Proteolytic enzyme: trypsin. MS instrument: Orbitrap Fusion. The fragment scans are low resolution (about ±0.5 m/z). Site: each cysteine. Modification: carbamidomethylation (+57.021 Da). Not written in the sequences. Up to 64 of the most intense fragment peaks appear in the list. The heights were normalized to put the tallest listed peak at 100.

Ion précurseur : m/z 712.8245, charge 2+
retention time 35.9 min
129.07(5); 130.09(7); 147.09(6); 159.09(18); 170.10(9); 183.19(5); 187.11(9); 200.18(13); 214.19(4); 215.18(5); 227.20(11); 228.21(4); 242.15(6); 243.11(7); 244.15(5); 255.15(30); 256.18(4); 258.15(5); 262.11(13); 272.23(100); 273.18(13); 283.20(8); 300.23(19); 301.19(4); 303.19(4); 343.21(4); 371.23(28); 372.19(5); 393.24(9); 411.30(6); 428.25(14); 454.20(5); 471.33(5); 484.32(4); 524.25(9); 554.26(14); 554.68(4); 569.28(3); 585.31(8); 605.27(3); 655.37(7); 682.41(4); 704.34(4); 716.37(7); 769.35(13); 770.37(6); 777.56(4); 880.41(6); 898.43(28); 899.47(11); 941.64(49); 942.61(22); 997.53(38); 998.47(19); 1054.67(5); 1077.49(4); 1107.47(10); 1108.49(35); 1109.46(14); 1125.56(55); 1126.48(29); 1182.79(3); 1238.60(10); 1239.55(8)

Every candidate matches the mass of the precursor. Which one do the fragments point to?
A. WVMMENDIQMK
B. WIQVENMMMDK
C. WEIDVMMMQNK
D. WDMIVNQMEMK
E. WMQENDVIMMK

WIQVENMMMDK, candidate B.

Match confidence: secure, 99%
Marked peaks:
* 129.07 = y1-H2O
* 130.09 = y1-NH3
* 147.09 = y1
* 262.11 = y2
* 272.23 = a2
* 283.20 = b2-NH3
* 300.23 = b2
* 393.24 = y3
* 411.30 = b3-NH3
* 428.25 = b3
* 524.25 = y4
* 554.26 = y9-H2O²⁺
* 655.37 = y5
* 769.35 = y6
* 880.41 = y7-H2O
* 898.43 = y7
* 899.47 = y7 13C
* 997.53 = y8
* 998.47 = y8 13C
* 1107.47 = y9-H2O
* 1108.49 = y9-NH3
* 1109.46 = y9-NH3 13C
* 1125.56 = y9
* 1126.48 = y9 13C
* 1238.60 = y10
* 1239.55 = y10 13C